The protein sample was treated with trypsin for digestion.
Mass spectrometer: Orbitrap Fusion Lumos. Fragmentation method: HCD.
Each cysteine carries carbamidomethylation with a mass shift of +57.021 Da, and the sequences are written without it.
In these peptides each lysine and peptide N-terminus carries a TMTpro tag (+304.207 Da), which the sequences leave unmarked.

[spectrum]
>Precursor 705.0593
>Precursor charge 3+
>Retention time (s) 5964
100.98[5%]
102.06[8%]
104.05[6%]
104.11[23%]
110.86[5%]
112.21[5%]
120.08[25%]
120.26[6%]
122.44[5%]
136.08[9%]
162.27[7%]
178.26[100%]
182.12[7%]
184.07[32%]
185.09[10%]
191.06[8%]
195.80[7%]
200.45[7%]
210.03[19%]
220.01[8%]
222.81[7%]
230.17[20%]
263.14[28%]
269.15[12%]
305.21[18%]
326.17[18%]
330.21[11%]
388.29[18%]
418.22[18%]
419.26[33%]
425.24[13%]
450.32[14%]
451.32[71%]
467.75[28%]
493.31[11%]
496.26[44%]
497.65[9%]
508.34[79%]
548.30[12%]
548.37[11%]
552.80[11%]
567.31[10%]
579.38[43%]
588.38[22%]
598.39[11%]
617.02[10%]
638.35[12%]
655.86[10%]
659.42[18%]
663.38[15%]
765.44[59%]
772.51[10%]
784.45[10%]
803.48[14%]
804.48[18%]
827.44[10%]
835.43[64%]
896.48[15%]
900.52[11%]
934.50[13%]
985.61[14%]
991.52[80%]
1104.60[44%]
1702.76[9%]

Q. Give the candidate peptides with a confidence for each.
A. NPFGN[Deamidated]VGLLMGEAGK (0.98)

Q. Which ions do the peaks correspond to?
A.
* 102.06 = imm(E)
* 104.05 = imm(M)
* 120.08 = imm(F)
* 305.21 = tag ion
* 419.26 = b1
* 451.32 = y1
* 508.34 = y2
* 579.38 = y3
* 663.38 = b3
* 765.44 = y5
* 835.43 = b5
* 896.48 = y6
* 934.50 = b6
* 991.52 = b7
* 1104.60 = b8

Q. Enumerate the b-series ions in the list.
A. b1, b3, b5, b6, b7 and b8.

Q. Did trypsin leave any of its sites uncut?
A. The peptide contains none.